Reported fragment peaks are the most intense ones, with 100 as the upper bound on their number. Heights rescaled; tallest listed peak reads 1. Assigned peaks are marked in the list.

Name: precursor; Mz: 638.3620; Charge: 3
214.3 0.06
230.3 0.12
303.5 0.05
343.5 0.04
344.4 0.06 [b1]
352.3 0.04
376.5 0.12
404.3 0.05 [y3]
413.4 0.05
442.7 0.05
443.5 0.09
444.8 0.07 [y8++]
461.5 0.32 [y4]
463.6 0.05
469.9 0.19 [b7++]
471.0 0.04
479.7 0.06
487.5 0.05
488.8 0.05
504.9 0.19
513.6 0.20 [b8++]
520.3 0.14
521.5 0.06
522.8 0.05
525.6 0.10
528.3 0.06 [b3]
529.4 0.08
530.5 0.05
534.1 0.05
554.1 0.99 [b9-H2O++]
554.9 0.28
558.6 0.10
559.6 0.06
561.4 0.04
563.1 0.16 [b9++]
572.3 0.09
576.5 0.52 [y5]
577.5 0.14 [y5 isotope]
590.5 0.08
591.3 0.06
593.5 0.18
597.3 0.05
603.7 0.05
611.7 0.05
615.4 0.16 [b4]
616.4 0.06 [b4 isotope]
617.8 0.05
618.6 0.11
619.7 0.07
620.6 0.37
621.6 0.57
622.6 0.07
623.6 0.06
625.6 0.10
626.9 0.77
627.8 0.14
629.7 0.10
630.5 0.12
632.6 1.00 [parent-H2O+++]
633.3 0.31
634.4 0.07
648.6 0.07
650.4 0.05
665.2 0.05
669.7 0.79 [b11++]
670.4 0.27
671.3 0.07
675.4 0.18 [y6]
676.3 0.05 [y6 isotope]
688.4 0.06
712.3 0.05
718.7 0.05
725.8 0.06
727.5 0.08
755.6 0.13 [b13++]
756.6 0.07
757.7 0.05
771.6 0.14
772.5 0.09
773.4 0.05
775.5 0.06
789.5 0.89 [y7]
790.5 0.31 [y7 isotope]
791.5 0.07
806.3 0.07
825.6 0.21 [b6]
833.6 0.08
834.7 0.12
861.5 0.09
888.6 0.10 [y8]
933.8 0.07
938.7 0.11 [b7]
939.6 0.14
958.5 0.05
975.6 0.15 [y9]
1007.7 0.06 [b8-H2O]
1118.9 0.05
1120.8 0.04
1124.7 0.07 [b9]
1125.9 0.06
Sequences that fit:
- (tmt)-NLASPLLSVNVDGTQR (confident, 99%)
Modified residues: a TMT 6/10/11-plex tag on the N-terminus | Molecular formula: C79[13C]4H142N23[15N]O27 | Precursor mass error: +3.2 ppm | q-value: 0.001 | Source protein: Propionyl-CoA carboxylase alpha chain, mitochondrial (Pcca, Q91ZA3) | Observed mass: 1912.064 Da | Residues the ladder does not order: L2-A3, P5-L6, T14-R16

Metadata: Species sampled: Mus musculus. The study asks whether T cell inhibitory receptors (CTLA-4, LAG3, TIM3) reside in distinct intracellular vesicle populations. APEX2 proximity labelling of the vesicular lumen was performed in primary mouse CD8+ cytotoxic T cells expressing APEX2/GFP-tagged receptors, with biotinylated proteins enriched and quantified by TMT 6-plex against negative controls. The sample was digested using trypsin. Fragmentation was carried out by CID, with Orbitrap Fusion as the instrument. Fragment tolerance: 0.5 m/z.